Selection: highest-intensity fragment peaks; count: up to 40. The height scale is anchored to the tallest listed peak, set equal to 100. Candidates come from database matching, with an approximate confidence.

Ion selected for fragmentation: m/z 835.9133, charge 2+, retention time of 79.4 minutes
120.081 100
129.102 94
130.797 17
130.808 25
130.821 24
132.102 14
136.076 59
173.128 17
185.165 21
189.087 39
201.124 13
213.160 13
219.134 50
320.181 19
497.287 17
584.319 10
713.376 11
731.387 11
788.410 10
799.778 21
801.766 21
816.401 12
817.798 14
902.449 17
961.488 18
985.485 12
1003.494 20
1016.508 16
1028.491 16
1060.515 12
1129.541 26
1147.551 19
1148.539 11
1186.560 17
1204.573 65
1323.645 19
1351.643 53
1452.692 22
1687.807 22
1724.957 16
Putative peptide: LVFHSFGGGTGSGFTSL (prob. 0.99)
Calculated mass: 1669.8100 Da
Matched intensity: 60%
Measured neutral mass: 1669.812 Da
Order not shown by the fragments: L1-V2, F3-H4
Identified fragments: immonium F at 120.081, y(1) at 132.102, a(2) at 185.165, internal TS at 189.087, y(2)-H2O at 201.124, b(2) at 213.160, y(2) at 219.134, y(3) at 320.181, b(4) at 497.287, b(5) at 584.319, b(6)-H2O at 713.376, b(6) at 731.387, b(7) at 788.410, b(9) at 902.449, b(10)-H2O at 985.485, b(10) at 1003.494, b(11) at 1060.515, b(12)-H2O at 1129.541, b(12) at 1147.551, b(13)-H2O at 1186.560, b(13) at 1204.573, a(14) at 1323.645, b(14) at 1351.643, b(15) at 1452.692

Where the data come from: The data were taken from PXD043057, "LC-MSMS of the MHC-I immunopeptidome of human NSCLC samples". This sample is of Homo sapiens origin. Recorded for this sample: material: lung tumor tissue; clinical group: non-small cell lung carcinoma; extract: MHC class I immunoprecipitation (W6/32), eluted peptides. No digest: the peptides were measured without adding a protease. Acquired on orbitrap.